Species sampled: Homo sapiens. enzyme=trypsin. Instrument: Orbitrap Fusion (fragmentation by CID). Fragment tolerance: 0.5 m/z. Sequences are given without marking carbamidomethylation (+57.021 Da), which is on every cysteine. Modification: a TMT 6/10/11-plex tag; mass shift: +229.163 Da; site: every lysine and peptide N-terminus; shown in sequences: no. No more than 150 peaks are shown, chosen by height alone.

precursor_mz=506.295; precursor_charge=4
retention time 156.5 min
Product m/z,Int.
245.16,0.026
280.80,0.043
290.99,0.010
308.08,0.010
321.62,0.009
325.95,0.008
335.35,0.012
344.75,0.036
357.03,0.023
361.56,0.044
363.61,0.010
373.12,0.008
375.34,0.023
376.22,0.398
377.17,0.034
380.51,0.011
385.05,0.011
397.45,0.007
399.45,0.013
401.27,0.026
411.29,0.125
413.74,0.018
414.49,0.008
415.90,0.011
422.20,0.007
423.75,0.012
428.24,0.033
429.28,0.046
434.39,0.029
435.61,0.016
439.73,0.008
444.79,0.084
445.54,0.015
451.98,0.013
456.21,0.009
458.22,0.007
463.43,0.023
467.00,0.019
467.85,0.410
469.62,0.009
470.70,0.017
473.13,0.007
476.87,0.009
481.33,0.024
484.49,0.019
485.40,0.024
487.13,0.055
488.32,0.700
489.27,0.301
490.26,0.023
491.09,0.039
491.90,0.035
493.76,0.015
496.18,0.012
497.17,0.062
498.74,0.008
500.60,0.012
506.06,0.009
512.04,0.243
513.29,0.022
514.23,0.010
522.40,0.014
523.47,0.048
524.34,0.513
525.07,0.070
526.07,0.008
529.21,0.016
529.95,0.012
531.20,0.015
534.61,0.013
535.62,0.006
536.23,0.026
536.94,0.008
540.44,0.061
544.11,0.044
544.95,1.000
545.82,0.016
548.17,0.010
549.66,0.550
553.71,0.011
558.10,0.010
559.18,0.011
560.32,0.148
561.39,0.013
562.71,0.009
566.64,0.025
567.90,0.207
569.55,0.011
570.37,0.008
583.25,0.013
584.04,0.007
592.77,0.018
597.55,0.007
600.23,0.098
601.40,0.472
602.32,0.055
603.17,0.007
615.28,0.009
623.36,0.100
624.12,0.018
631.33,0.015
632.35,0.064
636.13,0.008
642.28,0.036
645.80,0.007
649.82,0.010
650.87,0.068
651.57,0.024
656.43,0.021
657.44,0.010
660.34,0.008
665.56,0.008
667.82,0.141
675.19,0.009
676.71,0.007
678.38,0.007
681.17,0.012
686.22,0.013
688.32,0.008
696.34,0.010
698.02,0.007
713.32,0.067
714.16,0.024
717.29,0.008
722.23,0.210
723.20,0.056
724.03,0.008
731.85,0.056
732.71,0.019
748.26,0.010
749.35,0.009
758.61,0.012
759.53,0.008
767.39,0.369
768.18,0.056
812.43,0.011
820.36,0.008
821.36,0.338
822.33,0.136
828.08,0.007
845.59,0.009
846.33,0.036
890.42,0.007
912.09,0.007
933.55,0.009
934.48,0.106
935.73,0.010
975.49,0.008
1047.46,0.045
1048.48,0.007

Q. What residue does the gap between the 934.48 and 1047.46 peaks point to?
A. Observed 112.98, residue mass 113.08, matched to leucine or isoleucine (L/I).

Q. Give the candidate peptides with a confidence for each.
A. EEYAVLISEAQAIK [near certain]

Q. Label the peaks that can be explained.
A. 376.22: y1+, 489.27: y2+, 560.32: y3+, 444.79: y6++, 488.32: y7++, 544.95: y8++, 601.40: y9++, 650.87: y10++, 722.23: b4+, 821.36: b5+, 411.29: b5++, 934.48: b6+, 467.85: b6++, 1047.46: b7+, 524.34: b7++, 567.90: b8++, 632.35: b9++, 667.82: b10++, 731.85: b11++, 767.39: b12++, 623.36: a3+ or b9-H2O++, 377.17: y1+ 13C, 490.26: y2+ 13C, 561.39: y3+ 13C, 723.20: b4+ 13C, 822.33: b5+ 13C, 1048.48: b7+ 13C

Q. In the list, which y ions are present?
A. y1, y2, y3, y6, y7, y8, y9 and y10.